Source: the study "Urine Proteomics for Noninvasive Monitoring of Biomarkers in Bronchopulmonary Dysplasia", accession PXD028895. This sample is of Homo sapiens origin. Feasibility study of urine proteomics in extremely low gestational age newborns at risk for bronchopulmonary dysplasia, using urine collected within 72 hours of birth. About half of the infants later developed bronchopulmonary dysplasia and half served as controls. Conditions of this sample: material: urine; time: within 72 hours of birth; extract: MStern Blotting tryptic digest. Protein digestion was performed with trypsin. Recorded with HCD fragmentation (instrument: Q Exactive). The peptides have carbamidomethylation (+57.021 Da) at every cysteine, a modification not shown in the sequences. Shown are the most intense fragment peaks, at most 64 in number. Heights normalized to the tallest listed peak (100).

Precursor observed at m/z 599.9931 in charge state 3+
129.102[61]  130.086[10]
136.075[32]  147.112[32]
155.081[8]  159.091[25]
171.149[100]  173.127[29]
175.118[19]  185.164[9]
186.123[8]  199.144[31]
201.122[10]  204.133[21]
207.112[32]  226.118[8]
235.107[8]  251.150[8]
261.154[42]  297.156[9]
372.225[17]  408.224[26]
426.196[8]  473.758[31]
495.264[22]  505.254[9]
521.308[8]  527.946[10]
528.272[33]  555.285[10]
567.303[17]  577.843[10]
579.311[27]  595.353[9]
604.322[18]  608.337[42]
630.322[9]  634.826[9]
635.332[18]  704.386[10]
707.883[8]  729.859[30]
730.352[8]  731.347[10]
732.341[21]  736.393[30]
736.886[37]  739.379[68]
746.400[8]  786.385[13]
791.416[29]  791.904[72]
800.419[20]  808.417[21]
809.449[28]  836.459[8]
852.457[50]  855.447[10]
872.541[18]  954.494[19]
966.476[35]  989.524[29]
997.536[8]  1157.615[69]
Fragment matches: 147.112 y1+; 204.133 y2+; 261.154 y3+; 408.224 y4+; 521.308 y5+; 608.337 y6+; 739.379 y7+; 852.457 y8+; 989.524 y9+; 495.264 y9++; 1157.615 y11+; 579.311 y11++; 707.883 y13++; 736.393 y14++; 800.419 y15++; 199.144 b2+; 809.449 b8+; 473.758 b9++; 129.102 y1-H2O+; 130.086 y1-NH3+; 186.123 y2-H2O+; 634.826 y12-H2O++; 791.416 y15-H2O++; 791.904 y15-NH3++; 630.322 b12-H2O++; 171.149 a2+; 173.127 int(SL-CO); 201.122 int(SL); 251.150 int(HL)
Putative peptide: VVQGKEPAHLMSLFGGK
Posterior probability: 99%
Modifications: none | Calculated monoisotopic mass: 1796.9607 Da | Matched intensity: 62% | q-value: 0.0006 | Observed mass: 1796.957 Da